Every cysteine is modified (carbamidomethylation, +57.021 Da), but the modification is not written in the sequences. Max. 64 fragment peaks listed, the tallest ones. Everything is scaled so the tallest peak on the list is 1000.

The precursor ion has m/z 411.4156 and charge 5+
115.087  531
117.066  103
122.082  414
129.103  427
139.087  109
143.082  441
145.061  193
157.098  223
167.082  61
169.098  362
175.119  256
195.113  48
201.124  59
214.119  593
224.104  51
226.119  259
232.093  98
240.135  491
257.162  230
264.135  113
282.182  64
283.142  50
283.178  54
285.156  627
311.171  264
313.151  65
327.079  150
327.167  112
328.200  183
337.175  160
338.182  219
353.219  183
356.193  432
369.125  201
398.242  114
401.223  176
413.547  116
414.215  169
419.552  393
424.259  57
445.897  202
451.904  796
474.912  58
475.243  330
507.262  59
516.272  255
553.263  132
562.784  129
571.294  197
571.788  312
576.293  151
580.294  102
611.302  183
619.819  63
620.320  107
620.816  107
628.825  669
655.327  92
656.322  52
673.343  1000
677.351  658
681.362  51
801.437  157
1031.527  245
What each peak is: y5 at 673.343, y11+++ at 451.904, y10++ at 628.825, y11++ at 677.351, b4 at 285.156, b3 at 214.119, a2 at 115.087, b2 at 143.082, b5 at 356.193, y10+++ at 419.552, y3 at 475.243, y9-NH3++ at 571.788, int PQ at 226.119, y1 at 175.119, y8++ at 516.272, y8 at 1031.527, a4 at 257.162, y2 at 338.182, y9-H2O++ at 571.294, int SG at 145.061, a5 at 328.200, y6++ at 401.223, y5++ at 337.175, y6 at 801.437, y4 at 576.293, int PPQTE at 553.263, int PQT at 327.167, int SG-CO at 117.066, y9++ at 580.294, int SGS at 232.093, y5-H2O at 655.327, y10-H2O++ at 619.819, int LS at 201.124, y8-H2O++ at 507.262, y5-NH3 at 656.322, int PPQTEK at 681.362, int PP at 195.113
Likeliest peptide: AAAAALSGSPPQTEKPTHYR, probability 99%
Modifications: none
Chemical formula: C89H141N27O29
Monoisotopic mass: 2052.0389 Da
Share of listed intensity explained: 70%
Bonds covered: 14 of 19
Neutral mass: 2052.042 Da
Stretches of unproven order: L6-S9, T13-E14

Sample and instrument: The biological source of the sample is Homo sapiens. Enzyme: trypsin. MS2 fragmentation method: HCD.